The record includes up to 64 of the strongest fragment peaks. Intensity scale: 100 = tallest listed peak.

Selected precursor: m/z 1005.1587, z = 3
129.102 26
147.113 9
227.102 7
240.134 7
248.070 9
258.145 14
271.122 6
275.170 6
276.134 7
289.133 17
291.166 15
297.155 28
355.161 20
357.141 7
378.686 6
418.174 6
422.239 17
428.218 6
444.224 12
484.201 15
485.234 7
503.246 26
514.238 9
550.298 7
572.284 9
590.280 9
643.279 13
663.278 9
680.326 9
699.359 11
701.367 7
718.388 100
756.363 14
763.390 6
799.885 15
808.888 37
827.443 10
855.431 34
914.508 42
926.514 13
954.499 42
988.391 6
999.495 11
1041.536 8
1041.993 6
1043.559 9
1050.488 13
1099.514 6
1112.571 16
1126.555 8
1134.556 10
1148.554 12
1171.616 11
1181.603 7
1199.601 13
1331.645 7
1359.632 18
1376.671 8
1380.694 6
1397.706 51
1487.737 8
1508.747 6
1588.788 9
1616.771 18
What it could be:
  RNNEELVVSASC[Carbamidomethyl]KEPEQEPVPAQFQK | high, 99%
Chemical formula: C128H205N37O45S | Matched intensity: 82% | Cleavages seen: 19 of 25 | Protein: Zinc finger protein 512 (ZNF512, Q96ME7) | Location: 529-554 | Organism: Homo sapiens | Measured neutral mass: 3012.454 Da
Peak identities:
| m/z | ion |
|---|---|
| 147.113 | y1 |
| 275.170 | y2 |
| 422.239 | y3 |
| 550.298 | y4 |
| 718.388 | y6 |
| 914.508 | y8 |
| 1043.559 | y9 |
| 1171.616 | y10 |
| 1397.706 | y12 |
| 699.359 | y12^2+ |
| 514.238 | b4 |
| 643.279 | b5 |
| 756.363 | b6 |
| 378.686 | b6^2+ |
| 855.431 | b7 |
| 428.218 | b7^2+ |
| 954.499 | b8 |
| 1041.536 | b9 |
| 1112.571 | b10 |
| 1199.601 | b11 |
| 1359.632 | b12 |
| 680.326 | b12^2+ |
| 1487.737 | b13 |
| 1616.771 | b14 |
| 808.888 | b14^2+ |
| 1050.488 | b18^2+ |
| 1148.554 | b20^2+ |
| 129.102 | y1-H2O |
| 258.145 | y2-NH3 |
| 701.367 | y6-NH3 |
| 1508.747 | y13-H2O |
| 1181.603 | b11-H2O |
| 799.885 | b14-H2O^2+ |
| 827.443 | a7 |
| 1331.645 | a12 |
| 999.495 | precursor-NH3^3+ |
| 227.102 | int. EP |
| 248.070 | int. SC[Carbamidomethyl] |
| 276.134 | int. QF |
| 289.133 | int. C[Carbamidomethyl]K |
| 297.155 | int. PAQ |
| 355.161 | int. PEQ |
| 418.174 | int. C[Carbamidomethyl]KE |
| 444.224 | int. PAQF |
| 484.201 | int. EPEQ |
| 572.284 | int. PAQFQ |

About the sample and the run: Organism(s): Homo sapiens. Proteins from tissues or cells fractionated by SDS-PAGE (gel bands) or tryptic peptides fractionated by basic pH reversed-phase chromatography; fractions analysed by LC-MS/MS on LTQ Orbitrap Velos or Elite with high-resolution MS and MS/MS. Recorded for this sample: clinical group: histologically normal; time: fetal; material: heart; extract: basic reversed-phase peptide fractionation; method: basic reversed-phase fractionation, LTQ Orbitrap Elite; fraction: 10. Proteins were digested with trypsin. Fragmentation = HCD.